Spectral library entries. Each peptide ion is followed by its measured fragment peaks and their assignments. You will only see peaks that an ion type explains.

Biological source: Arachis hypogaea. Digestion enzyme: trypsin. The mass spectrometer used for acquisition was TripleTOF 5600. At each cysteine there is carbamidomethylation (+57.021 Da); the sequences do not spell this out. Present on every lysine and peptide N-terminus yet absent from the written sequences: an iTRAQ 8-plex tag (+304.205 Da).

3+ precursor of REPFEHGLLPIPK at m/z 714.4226
mass=110.071;height=43 [H immonium] mass=451.310;height=28 [y1] mass=548.373;height=97 [y2] mass=573.335;height=11 [b2-NH3] mass=590.360;height=8 [b2] mass=627.334;height=8 [b8-NH3 2+] mass=670.391;height=5 [b3-NH3] mass=687.398;height=6 [b3]
mass=758.504;height=31 [y4] mass=817.456;height=6 [b4-NH3] mass=834.481;height=8 [b4] mass=871.584;height=7 [y5] mass=935.519;height=14 [a5] mass=946.511;height=7 [b5-NH3] mass=963.532;height=26 [b5] mass=1100.571;height=24 [b6]
mass=1139.592;height=16 [b7-H2O] mass=1157.586;height=100 [b7] mass=1242.679;height=7 [a8] mass=1270.694;height=28 [b8] mass=1383.765;height=24 [b9]
Confidence in the match: firm

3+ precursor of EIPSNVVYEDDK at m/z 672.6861
mass=102.055;height=5 [E immonium] mass=136.076;height=69 [Y immonium] mass=398.206;height=7 [PSNV internal] mass=434.253;height=100 [b1] mass=451.310;height=27 [y1] mass=519.342;height=22 [a2] mass=529.333;height=5 [b2-H2O] mass=547.333;height=99 [b2]
mass=566.336;height=18 [y2] mass=644.388;height=5 [b3] mass=681.364;height=14 [y3] mass=713.419;height=11 [b4-H2O] mass=731.427;height=6 [b4] mass=810.420;height=15 [y4] mass=827.443;height=5 [b5-H2O] mass=845.476;height=36 [b5]
mass=944.540;height=24 [b6] mass=973.482;height=22 [y5] mass=1072.553;height=7 [y6]
Confidence in the match: firm

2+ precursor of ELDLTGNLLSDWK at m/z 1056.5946
mass=305.211;height=32 [intact tag] mass=406.263;height=17 [a1] mass=434.257;height=76 [b1] mass=451.312;height=100 [y1] mass=519.338;height=18 [a2] mass=547.346;height=44 [b2] mass=637.391;height=68 [y2] mass=662.355;height=92 [b3]
mass=752.436;height=17 [y3] mass=775.446;height=29 [b4] mass=839.471;height=34 [y4] mass=876.486;height=33 [b5] mass=952.535;height=25 [y5] mass=1047.553;height=22 [b7] mass=1047.582;height=80 [precursor-H2O 2+] mass=1160.646;height=32 [b8]
mass=1161.630;height=19 [y7-H2O] mass=1236.709;height=19 [y8] mass=1273.717;height=54 [b9] mass=1337.719;height=17 [y9] mass=1360.761;height=20 [b10] mass=1475.790;height=59 [b11]
Confidence in the match: firm

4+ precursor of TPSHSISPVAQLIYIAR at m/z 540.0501
mass=110.072;height=49 [H immonium] mass=136.075;height=78 [Y immonium] mass=158.095;height=13 [y1-NH3] mass=175.119;height=65 [y1] mass=199.180;height=23 [LI-CO internal] mass=200.102;height=13 [AQ internal] mass=227.174;height=17 [LI internal] mass=229.129;height=39 [y2-NH3]
mass=246.157;height=13 [y2] mass=249.159;height=63 [IY-CO internal] mass=277.153;height=43 [IY internal] mass=284.159;height=13 [SPV internal] mass=305.210;height=16 [intact tag] mass=342.208;height=22 [y3-NH3] mass=359.234;height=36 [y3] mass=464.263;height=21 [b6 2+]
mass=505.269;height=16 [y4-NH3] mass=522.305;height=99 [y4] mass=547.299;height=14 [b8-H2O 2+] mass=562.351;height=15 [a3] mass=572.356;height=15 [y10 2+] mass=705.396;height=8 [b11 2+] mass=709.383;height=26 [b4-H2O] mass=727.403;height=60 [b4]
mass=748.460;height=21 [y6] mass=796.424;height=45 [b5-H2O] mass=814.430;height=79 [b5] mass=859.504;height=13 [y7-NH3] mass=876.504;height=10 [y16 2+] mass=899.518;height=15 [a6] mass=909.503;height=26 [b6-H2O] mass=927.508;height=17 [b6]
mass=947.585;height=17 [y8] mass=996.533;height=100 [b7-H2O] mass=1014.535;height=77 [b7] mass=1111.594;height=41 [b8] mass=1210.656;height=33 [b9] mass=1281.702;height=20 [b10]
Confidence in the match: firm